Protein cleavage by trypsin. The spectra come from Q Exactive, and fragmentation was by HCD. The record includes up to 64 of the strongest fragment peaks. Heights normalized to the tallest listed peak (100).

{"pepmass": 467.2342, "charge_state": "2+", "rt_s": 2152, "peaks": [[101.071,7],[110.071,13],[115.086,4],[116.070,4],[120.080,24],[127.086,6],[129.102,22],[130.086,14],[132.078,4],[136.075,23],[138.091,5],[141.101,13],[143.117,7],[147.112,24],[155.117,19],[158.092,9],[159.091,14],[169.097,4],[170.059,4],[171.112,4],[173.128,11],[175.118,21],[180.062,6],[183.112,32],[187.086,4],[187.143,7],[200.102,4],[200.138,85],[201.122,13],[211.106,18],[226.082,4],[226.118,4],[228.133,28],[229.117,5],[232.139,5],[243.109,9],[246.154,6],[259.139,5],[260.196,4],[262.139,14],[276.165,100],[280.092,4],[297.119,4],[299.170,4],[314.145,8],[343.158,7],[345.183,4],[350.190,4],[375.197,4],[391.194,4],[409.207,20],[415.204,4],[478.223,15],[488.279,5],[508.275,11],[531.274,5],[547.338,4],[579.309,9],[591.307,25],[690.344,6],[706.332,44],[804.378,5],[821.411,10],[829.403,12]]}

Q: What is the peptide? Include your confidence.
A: NLDISDTR (near certain)

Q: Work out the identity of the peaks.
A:
175.118: y1
276.165: y2
391.194: y3
478.223: y4
591.307: y5
706.332: y6
228.133: b2
343.158: b3
158.092: y1-NH3
259.139: y2-NH3
211.106: b2-NH3
200.138: a2
173.128: internal IS-CO
183.112: internal IS-H2O
201.122: internal IS
229.117: internal LD

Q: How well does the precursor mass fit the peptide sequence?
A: The deviation from the calculated m/z of 467.2354 is -2.7 ppm.

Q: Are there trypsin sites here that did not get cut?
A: None.